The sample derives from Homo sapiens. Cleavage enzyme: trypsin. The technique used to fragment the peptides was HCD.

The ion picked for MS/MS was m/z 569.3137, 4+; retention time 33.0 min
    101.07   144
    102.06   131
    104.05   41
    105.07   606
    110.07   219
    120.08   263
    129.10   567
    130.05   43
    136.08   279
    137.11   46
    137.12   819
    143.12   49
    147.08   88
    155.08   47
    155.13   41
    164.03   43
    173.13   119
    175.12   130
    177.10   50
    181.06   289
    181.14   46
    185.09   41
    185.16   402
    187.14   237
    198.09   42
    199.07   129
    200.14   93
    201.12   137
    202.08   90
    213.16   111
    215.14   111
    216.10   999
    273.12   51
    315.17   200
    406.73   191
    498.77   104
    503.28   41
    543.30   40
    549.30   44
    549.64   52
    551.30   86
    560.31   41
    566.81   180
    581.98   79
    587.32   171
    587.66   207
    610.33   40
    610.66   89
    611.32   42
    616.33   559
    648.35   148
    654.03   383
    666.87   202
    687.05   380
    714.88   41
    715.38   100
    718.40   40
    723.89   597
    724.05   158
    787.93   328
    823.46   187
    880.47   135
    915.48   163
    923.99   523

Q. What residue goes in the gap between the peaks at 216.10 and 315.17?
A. Difference 99.07, in line with valine (V) (residue mass 99.07).

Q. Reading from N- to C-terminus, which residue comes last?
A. That is arginine (R).

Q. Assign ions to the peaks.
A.
mz,ion
175.12,y1 +R
566.81,y9++
666.87,y11++ +TV
723.89,y12++ +N
787.93,y13++ +K
823.46,y14++ +A
549.30,y14+++
880.47,y15++ +N
587.32,y15+++
923.99,y16++ +S
654.03,y17+++ +I
687.05,y18+++ +V
216.10,b2 +SQ
315.17,b3 +V
714.88,y12-H2O++
715.38,y12-NH3++
915.48,y16-NH3++
198.09,b2-H2O
199.07,b2-NH3
611.32,b6-H2O
173.13,internal IS-CO
185.16,internal VI-CO
200.14,internal AK
201.12,internal IS
202.08,internal SN
213.16,internal VI
273.12,internal SNA
101.07,immonium Q
110.07,immonium H
120.08,immonium F
549.64,y14+++ 13C
587.66,y15+++ 13C

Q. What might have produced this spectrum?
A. SQVISNAKNTVQGFKRFHGR (0.99)

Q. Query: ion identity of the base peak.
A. m/z 216.10 is labelled b2, which refers to the first 2 residues (SQ), charge 1+.